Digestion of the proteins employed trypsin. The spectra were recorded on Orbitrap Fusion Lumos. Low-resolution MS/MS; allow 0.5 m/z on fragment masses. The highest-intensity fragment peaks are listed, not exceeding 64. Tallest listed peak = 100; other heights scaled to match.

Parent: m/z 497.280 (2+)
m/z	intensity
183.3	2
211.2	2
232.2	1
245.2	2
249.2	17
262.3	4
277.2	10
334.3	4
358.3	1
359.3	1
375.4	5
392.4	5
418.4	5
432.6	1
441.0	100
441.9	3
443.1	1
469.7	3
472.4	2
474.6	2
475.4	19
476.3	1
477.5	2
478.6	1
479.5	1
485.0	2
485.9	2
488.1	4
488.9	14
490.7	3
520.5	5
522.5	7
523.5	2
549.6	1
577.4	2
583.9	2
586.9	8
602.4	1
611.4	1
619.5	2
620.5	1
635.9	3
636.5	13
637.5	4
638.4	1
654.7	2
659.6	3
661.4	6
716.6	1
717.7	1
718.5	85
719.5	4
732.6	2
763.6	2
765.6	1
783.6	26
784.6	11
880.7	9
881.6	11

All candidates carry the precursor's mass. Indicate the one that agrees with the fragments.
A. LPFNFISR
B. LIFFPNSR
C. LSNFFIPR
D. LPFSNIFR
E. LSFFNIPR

A, sequence LPFNFISR.

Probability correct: 99%
Labelled peaks: {"y2": 262.3, "y3": 375.4, "y4": 522.5, "y5": 636.5, "y6": 783.6, "y6^2": 392.4, "y7": 880.7, "y7^2": 441.0, "b2": 211.2, "b4": 472.4, "y4 isotope": 523.5, "y5 isotope": 637.5, "y6 isotope": 784.6}